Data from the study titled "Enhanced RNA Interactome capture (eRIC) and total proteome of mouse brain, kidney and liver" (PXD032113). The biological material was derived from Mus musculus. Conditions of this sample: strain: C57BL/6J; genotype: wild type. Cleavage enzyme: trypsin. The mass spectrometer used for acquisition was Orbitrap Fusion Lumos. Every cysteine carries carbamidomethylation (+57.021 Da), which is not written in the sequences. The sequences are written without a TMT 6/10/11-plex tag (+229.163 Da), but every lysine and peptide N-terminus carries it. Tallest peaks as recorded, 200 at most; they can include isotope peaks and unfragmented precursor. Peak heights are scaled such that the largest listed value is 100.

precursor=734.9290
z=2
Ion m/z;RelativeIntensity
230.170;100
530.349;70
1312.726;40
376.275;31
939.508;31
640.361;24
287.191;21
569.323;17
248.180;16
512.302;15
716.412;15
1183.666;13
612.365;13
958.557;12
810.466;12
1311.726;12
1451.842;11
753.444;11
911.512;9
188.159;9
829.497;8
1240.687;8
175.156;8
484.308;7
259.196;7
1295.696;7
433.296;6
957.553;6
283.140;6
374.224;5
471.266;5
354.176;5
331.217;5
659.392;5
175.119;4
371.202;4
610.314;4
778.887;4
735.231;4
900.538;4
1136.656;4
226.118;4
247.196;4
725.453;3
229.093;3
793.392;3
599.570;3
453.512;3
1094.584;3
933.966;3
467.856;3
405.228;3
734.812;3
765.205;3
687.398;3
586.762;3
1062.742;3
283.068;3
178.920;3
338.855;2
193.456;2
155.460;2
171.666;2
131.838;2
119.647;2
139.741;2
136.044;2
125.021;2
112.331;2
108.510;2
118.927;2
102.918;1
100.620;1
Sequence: GPQGALGEPGK [confident]
Calculated mass: 1467.8451 Da | Precursor mass error: -1.1 ppm | Cleavages seen: 9 of 10 | From protein: Collagen alpha-2(VI) chain (Col6a2, Q02788) | Position in protein: 490-500 | Neutral mass: 1467.843 Da | Order taken from the database: P2-Q3
Peak annotations: 226.118 -> PQ internal, 230.170 -> cleaved tag, 259.196 -> a1, 283.140 -> PQG internal, 287.191 -> b1, 354.176 -> PQGA internal, 376.275 -> y1, 433.296 -> y2, 484.308 -> a3, 512.302 -> b3, 530.349 -> y3, 569.323 -> b4, 612.365 -> a5, 640.361 -> b5, 659.392 -> y4, 716.412 -> y5, 725.453 -> a6, 753.444 -> b6, 810.466 -> b7, 829.497 -> y6, 900.538 -> y7, 911.512 -> a8, 939.508 -> b8, 957.553 -> y8